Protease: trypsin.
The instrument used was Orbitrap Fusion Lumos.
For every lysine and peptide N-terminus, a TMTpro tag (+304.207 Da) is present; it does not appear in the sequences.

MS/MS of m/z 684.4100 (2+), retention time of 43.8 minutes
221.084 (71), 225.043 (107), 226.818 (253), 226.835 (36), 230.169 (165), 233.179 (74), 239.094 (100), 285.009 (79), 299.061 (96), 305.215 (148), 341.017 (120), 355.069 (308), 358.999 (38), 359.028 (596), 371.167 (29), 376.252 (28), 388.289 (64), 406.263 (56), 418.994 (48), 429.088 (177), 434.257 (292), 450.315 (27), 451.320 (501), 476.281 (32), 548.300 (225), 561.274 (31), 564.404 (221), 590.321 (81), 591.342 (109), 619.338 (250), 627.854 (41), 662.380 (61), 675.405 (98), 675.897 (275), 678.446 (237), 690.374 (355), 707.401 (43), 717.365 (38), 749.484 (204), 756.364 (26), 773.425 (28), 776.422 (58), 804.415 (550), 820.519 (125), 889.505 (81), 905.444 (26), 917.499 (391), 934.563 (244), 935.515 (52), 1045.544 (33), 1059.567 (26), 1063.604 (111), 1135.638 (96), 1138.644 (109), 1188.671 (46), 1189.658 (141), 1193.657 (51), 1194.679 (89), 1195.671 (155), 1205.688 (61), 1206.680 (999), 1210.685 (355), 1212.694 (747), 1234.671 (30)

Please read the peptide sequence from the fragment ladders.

Neutral mass 1366.805 Da (precursor m/z 684.4100, 2+).

The y-ion series, read from the C-terminus, with a start of 19.018 (water plus a proton):
y1 451.320: +432.302 = K(+304.21)
y2 564.404: +113.084 = L/I
y3 678.446: +114.042 = N
y4 749.484: +71.038 = A
y5 820.519: +71.035 = A
y6 934.563: +114.044 = N
MH+ exceeds the last y ion by 433.25, corresponding to E with the terminal +304.21

The b series goes from the N-terminus, and its starting value is a proton (1.007):
b1 434.257: +433.250 = E with the terminal +304.21
b2 548.300: +114.043 = N
b3 619.338: +71.038 = A
b4 690.374: +71.036 = A
b5 804.415: +114.041 = N
b6 917.499: +113.084 = L/I
Remaining mass between the last b ion and MH+ - H2O: 432.30 = K(+304.21)

ENAANIK, calculated mass 1366.807 Da, is the peptide that was matched. The mass differences alone cannot distinguish L from I.

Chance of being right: 0.99
Interpreted peaks:
tag ion 305.215
internal-NAAN 371.167
a1 406.263
b1 434.257
y1 451.320
b2 548.300
y2 564.404
a3 591.342
b3 619.338
a4 662.380
parent-H2O++ 675.405
parent-NH3++ 675.897
y3 678.446
b4 690.374
y4 749.484
a5 776.422
b5 804.415
y5 820.519
a6 889.505
b6 917.499
y6 934.563